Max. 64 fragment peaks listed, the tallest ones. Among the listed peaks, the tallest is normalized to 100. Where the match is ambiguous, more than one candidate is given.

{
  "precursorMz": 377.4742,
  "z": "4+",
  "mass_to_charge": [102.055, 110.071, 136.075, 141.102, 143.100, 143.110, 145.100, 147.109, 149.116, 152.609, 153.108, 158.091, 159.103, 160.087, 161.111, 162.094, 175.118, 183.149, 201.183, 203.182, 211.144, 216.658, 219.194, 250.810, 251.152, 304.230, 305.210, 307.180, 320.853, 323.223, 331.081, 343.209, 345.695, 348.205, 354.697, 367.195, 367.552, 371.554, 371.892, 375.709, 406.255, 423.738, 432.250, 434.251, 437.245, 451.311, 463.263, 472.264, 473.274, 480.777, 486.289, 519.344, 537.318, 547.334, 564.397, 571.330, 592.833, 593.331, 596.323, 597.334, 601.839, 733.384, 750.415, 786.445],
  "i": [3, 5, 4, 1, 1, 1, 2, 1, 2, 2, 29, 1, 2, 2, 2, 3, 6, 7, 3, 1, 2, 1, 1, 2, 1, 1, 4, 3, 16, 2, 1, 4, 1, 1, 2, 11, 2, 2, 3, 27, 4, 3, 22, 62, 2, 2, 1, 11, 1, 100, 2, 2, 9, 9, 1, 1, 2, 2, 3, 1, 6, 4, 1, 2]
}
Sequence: (itraq8)-ELPLHNRPAR - possible, 50% or (itraq8)-EIPLHNRPAR - possible, 50%
I/L variants: identical fragment masses.
Precursor neutral mass: 1505.868 Da
Fragment matches (first sequence):
| m/z | ion |
|---|---|
| 102.06 | Imm-E |
| 110.07 | Imm-H |
| 158.09 | y1-NH3 |
| 175.12 | y1 |
| 183.15 | LP-CO internal |
| 211.14 | LP internal |
| 250.81 | y6+++ |
| 251.15 | LH internal |
| 305.21 | tag ion |
| 307.18 | y5++ |
| 320.85 | y8+++ |
| 343.21 | y3 |
| 348.21 | PLH internal |
| 367.20 | y6-NH3++ |
| 375.71 | y6++ |
| 406.26 | a1 |
| 423.74 | y7-NH3++ |
| 432.25 | y7++ |
| 434.25 | b1 |
| 472.26 | y8-NH3++ |
| 480.78 | y8++ |
| 519.34 | a2 |
| 537.32 | y9++ |
| 547.33 | b2 |
| 596.32 | y5-NH3 |
| 733.38 | y6-NH3 |
| 750.42 | y6 |

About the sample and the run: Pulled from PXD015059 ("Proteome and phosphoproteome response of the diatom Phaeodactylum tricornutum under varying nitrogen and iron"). Derived from Phaeodactylum tricornutum. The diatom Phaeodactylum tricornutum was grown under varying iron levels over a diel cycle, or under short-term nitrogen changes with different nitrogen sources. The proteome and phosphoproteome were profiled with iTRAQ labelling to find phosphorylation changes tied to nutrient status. Proteins were digested with trypsin. The data come from LTQ Orbitrap Velos.